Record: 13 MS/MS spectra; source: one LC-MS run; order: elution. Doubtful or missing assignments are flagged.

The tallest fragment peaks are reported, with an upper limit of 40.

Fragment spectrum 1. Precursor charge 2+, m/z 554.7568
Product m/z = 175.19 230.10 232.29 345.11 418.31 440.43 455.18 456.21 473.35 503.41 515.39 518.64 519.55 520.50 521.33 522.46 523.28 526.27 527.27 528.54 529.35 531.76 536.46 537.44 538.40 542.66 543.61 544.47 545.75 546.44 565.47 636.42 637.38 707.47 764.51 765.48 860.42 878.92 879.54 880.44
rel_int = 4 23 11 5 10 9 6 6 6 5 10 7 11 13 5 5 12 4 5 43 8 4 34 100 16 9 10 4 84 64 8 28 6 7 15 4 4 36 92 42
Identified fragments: 879.54 -> y9 | 545.75 -> precursor-18^2 | 880.44 -> y9 13C | 636.42 -> y6 | 230.10 -> b2 | 764.51 -> y8 | 232.29 -> y2 | 418.31 -> y4 | 440.43 -> y9^2 | 565.47 -> y5 | 707.47 -> y7 | 473.35 -> b5 | 456.21 -> b5-17 | 637.38 -> y6 13C | 455.18 -> b5-18 | 345.11 -> b3 | 527.27 -> b6-17 | 765.48 -> y8 13C | 860.42 -> b9-17 | 526.27 -> b6-18 | 175.19 -> y1
Best candidate: TQN(+0.98)GAAM(+15.99)SVGR
Posterior probability: 99%
Other candidates: none in contention
Order not fixed by the main ion series: T1-Q2, S8-V9

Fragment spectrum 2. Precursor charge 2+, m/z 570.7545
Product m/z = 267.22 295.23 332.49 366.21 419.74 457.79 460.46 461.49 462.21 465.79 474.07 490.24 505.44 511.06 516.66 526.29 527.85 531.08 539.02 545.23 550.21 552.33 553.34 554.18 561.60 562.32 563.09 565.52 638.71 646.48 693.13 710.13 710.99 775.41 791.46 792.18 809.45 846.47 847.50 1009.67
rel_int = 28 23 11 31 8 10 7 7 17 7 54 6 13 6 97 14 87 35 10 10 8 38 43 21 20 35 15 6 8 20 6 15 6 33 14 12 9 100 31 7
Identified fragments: 846.47 -> y8 | 531.08 -> y5 | 775.41 -> y7 | 847.50 -> y8 13C | 366.21 -> b3 | 267.22 -> a2 | 295.23 -> b2 | 561.60 -> precursor-18^2 | 646.48 -> y6 | 791.46 -> b7-18 | 505.44 -> y9^2 | 332.49 -> y3 | 809.45 -> b7 | 460.46 -> y4 | 1009.67 -> y9
Best candidate: MYAEN(+0.98)AQNAK
Posterior probability: 90%
Other candidates: MYAENAQ(+0.98)NAK [5%]
The doubt is over which residue is modified.
Order not fixed by the main ion series: N8-K10

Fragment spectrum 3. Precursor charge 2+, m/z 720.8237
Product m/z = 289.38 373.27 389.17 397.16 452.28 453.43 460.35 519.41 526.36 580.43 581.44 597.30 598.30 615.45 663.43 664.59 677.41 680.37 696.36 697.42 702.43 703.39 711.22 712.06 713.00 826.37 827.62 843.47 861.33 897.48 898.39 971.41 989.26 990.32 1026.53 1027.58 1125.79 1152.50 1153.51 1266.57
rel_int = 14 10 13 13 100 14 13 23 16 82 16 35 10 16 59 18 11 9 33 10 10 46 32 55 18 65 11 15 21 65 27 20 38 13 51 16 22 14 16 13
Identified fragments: 452.28 -> y3 | 580.43 -> y5 | 897.48 -> y8 | 826.37 -> y7 | 712.06 -> precursor-18^2 | 1026.53 -> y9 | 989.26 -> b10 | 597.30 -> b6-18 | 696.36 -> b7-18 | 898.39 -> y8 13C | 1125.79 -> y10 | 861.33 -> b8 | 971.41 -> b10-18 | 526.36 -> b5-18 | 1027.58 -> y9 13C | 615.45 -> b6 | 581.44 -> y5 13C | 843.47 -> b8-18 | 1152.50 -> b11 | 289.38 -> y2 | 453.43 -> y3 13C | 1266.57 -> b12 | 397.16 -> b4-18 | 990.32 -> b10 13C | 598.30 -> b6-18 13C | 697.42 -> b7-18 13C
Best candidate: EADVEAVM(+15.99)GAYNR
Posterior probability: 80%
Other candidates: EGEVEAVM(+15.99)GAYNR [10%]
Different peptides fit this precursor.

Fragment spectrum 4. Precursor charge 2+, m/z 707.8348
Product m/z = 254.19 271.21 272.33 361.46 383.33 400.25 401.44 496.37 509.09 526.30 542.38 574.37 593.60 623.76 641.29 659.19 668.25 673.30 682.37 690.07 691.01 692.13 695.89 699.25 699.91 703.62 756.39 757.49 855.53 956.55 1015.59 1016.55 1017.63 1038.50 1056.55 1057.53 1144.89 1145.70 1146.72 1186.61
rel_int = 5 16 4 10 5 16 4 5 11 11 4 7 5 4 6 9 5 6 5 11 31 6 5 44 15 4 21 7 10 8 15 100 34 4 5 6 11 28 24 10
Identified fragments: 699.25 -> precursor-18^2 | 756.39 -> y6 | 526.30 -> y4 | 855.53 -> y7 | 1186.61 -> y10 | 956.55 -> y8 | 757.49 -> y6 13C | 641.29 -> b6-18 | 1057.53 -> y9 | 542.38 -> b5-18
Best candidate: LN(+0.98)ETTVTETYDK
Posterior probability: 98%
Other candidates: none in contention
Order not fixed by the main ion series: L1-N2, T7-E8, T9-K12

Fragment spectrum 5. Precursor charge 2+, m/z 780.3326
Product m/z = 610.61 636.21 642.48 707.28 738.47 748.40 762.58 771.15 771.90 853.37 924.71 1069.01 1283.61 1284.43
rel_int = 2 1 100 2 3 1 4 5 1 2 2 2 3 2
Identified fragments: 642.48 -> y11^2 | 1283.61 -> y11 | 738.47 -> y6 | 853.37 -> y7 | 707.28 -> b6 | 924.71 -> y8 | 1284.43 -> y11 13C | 636.21 -> b5
Best candidate: FEPM(+15.99)DAN(+0.98)GEELYK
Posterior probability: 90%
Other candidates: none in contention
Order not fixed by the main ion series: F1-E2, P3-D5, G8-K13

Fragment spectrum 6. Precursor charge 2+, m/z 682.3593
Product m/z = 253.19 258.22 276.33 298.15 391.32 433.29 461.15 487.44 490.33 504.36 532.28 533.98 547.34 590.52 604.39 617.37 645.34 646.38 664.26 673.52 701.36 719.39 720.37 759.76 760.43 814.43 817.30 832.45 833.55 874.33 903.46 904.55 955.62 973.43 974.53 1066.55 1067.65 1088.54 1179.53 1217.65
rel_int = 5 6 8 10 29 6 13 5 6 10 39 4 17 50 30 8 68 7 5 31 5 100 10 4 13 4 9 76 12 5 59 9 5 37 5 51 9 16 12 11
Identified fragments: 719.39 -> y7 | 832.45 -> y8 | 645.34 -> b6 | 903.46 -> y9 | 1066.55 -> y10 | 590.52 -> y11^2 | 532.28 -> b5 | 973.43 -> b10 | 673.52 -> precursor-18^2 | 604.39 -> y6 | 391.32 -> y3 | 547.34 -> y5 | 1088.54 -> b11 | 760.43 -> b7 | 461.15 -> b4 | 833.55 -> y8 13C | 1179.53 -> y11 | 1217.65 -> b12 | 298.15 -> b3 | 720.37 -> y7 13C | 504.36 -> a5 | 904.55 -> y9 13C | 1067.65 -> y10 13C | 817.30 -> b8 | 617.37 -> a6 | 276.33 -> y2 | 646.38 -> b6 13C | 490.33 -> y4 | 258.22 -> y2-18 | 433.29 -> a4 | 874.33 -> b9 | 974.53 -> b10 13C | 701.36 -> y7-18 | 955.62 -> b10-18 | 533.98 -> y10^2 | 814.43 -> y8-18
Best candidate: ALLYAIN(+0.98)GGVDEK
Posterior probability: 99%
Other candidates: none in contention
Order not fixed by the main ion series: A1-L2

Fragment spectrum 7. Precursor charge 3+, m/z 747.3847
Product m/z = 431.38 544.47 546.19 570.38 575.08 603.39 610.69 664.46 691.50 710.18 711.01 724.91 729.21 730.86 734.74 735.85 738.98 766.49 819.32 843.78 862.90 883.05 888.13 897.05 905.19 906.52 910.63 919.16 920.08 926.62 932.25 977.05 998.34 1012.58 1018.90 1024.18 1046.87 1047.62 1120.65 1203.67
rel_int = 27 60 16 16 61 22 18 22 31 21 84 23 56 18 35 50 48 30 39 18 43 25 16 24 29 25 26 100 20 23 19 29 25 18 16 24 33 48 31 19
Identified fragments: 919.16 -> y9 or b8 | 575.08 -> y11^2 | 1046.87 -> b20^2 | 603.39 -> y12^2 | 610.69 -> b11^2 | 546.19 -> b10^2 | 888.13 -> b17^2
Best candidate: ELSAFIEEDGKTLAALSADMK via the M+1 peak
Posterior probability: 70%
Other candidates: none in contention

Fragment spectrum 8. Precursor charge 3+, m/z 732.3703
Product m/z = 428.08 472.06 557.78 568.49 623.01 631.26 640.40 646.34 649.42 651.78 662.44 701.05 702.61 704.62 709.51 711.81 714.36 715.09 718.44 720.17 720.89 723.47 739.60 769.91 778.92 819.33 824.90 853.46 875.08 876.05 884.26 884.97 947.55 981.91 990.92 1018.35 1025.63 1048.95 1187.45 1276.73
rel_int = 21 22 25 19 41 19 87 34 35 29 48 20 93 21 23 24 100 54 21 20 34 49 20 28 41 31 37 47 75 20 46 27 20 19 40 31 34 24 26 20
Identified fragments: no ion series assigned
Best candidate: unidentified

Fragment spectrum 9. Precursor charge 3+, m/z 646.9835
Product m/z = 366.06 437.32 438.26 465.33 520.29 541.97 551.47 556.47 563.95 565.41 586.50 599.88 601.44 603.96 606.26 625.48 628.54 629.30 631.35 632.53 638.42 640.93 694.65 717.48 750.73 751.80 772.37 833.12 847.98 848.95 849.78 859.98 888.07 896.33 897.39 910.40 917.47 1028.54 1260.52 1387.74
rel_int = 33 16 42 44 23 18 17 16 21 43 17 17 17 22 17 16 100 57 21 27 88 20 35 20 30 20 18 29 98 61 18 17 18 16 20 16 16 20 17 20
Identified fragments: 565.41 -> b11^2 | 438.26 -> y3 | 694.65 -> b13^2 | 750.73 -> b14^2 | 1028.54 -> b10 | 640.93 -> precursor-18^3 | 897.39 -> b9-18 | 1387.74 -> b13 | 551.47 -> y4 | 556.47 -> b11-18^2 | 896.33 -> b16^2 | 910.40 -> y7
Best candidate: LNEDGSIGEITEEIYQK via the M+1 peak
Posterior probability: 60%
Other candidates: none in contention

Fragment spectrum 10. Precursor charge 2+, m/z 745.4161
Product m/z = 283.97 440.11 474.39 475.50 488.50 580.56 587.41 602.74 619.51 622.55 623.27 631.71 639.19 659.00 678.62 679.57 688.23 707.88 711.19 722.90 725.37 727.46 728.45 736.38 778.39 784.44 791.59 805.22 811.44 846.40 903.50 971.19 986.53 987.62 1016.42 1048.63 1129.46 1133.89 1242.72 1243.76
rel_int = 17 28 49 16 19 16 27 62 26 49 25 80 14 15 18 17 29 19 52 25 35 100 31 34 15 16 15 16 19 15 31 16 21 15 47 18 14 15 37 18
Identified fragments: 631.71 -> y11^2 | 622.55 -> y11-18^2 | 474.39 -> y4 | 1016.42 -> b9 | 1242.72 -> b11 | 736.38 -> precursor-18^2 | 903.50 -> b8 | 587.41 -> y5 | 619.51 -> b5 | 986.53 -> y9 | 475.50 -> y4 13C | 987.62 -> y9 13C
Best candidate: IN(+0.98)QFDQGVLLITK
Posterior probability: 60%
Other candidates: INQ(+0.98)FDQGVLLITK [35%]
The doubt is over which residue is modified.

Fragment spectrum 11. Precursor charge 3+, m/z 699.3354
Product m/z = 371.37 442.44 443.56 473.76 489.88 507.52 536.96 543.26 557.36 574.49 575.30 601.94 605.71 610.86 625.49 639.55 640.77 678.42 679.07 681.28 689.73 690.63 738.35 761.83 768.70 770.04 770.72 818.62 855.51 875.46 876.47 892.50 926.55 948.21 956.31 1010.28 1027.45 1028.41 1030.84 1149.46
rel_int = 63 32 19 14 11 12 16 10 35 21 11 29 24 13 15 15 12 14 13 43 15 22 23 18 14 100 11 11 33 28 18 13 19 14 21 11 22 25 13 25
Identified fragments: 770.04 -> y16^2 | 557.36 -> b5 | 601.94 -> b12-18^2 | 875.46 -> y9 | 1149.46 -> b11 | 574.49 -> y6 | 876.47 -> y9 13C | 639.55 -> b13^2 | 473.76 -> y10^2 | 818.62 -> y8
Best candidate: AQIIMFPGGFSAGDEPDGSAK via the M+1 peak
Posterior probability: 90%
Other candidates: none in contention
Order not fixed by the main ion series: A1-M5, F6-S11, D14-E15, P16-K21

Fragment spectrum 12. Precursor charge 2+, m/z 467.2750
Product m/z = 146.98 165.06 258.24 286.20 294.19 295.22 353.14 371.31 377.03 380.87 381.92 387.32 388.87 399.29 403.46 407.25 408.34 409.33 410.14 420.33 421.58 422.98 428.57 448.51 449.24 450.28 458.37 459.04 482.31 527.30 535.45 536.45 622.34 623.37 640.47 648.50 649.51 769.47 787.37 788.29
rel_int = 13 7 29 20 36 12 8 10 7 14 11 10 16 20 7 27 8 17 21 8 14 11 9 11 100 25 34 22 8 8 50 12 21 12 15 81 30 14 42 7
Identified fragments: 648.50 -> y5 | 535.45 -> y4 | 787.37 -> b7 | 294.19 -> y2 | 458.37 -> precursor-18^2 | 649.51 -> y5 13C | 258.24 -> a3 | 407.25 -> y3 | 410.14 -> y7^2 | 622.34 -> b6-18 | 399.29 -> b4 | 286.20 -> b3 | 640.47 -> b6 | 769.47 -> b7-18 | 146.98 -> y1 | 536.45 -> y4 13C | 408.34 -> y3 13C | 527.30 -> b5 | 788.29 -> b7 13C
Best candidate: N(+0.98)GLIQIFK
Posterior probability: 98%
Other candidates: none in contention
Order not fixed by the main ion series: G2-L3

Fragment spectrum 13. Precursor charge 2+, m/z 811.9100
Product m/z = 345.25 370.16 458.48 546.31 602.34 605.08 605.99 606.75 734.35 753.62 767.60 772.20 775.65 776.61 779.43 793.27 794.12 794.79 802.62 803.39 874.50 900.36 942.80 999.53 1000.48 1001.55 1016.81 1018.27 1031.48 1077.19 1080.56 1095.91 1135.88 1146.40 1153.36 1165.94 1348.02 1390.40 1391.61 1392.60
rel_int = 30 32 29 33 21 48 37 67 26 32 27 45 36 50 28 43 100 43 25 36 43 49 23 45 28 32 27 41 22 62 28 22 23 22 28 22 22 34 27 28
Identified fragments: 900.36 -> b9-18 | 999.53 -> b10-18 | 874.50 -> y8 | 803.39 -> precursor-17^2 | 775.65 -> y7 | 546.31 -> b5 | 345.25 -> y3 | 458.48 -> y4 | 1000.48 -> b10-18 13C | 802.62 -> precursor-18^2 | 1146.40 -> b11-18
Best candidate: EASEESDVAVFIIGR via the M+1 peak
Posterior probability: 99%
Other candidates: none in contention
Order not fixed by the main ion series: E1-E5, S6-D7, A9-F11, I13-R15

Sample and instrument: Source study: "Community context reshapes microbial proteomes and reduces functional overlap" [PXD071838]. The proteins had been digested by trypsin. The experiment used CID for fragmentation. Fragment tolerance: 0.5 m/z.